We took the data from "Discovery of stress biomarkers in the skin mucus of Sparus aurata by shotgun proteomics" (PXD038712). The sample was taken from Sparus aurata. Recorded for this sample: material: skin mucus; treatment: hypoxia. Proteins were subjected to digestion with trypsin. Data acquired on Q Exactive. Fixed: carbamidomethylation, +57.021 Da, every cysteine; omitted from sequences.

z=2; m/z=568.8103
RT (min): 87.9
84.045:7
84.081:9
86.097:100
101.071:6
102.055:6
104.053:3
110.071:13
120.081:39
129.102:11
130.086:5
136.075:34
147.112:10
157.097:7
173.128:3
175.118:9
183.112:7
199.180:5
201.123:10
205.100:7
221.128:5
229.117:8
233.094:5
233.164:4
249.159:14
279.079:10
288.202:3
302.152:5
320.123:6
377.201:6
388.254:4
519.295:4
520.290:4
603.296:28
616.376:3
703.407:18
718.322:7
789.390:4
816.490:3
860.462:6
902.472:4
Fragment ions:
immonium K-NH3 84.081
immonium L/I 86.097
immonium M 104.053
y1-H2O 129.102
y1-NH3 130.086
immonium Y 136.075
y1 147.112
y2-NH3 201.123
a2 249.159
LMG internal 302.152
y4 388.254
y5 519.295
y8 860.462
Top candidate: LYNNLMGLAK [highly likely, 85%]
Modified residues: none | Chemical formula: C51H85N13O14S | Protein: Rho GTPase activating protein 45 (ARHGAP45, A0A671U2R3) | Residues: 935-944 | Neutral mass: 1135.606 Da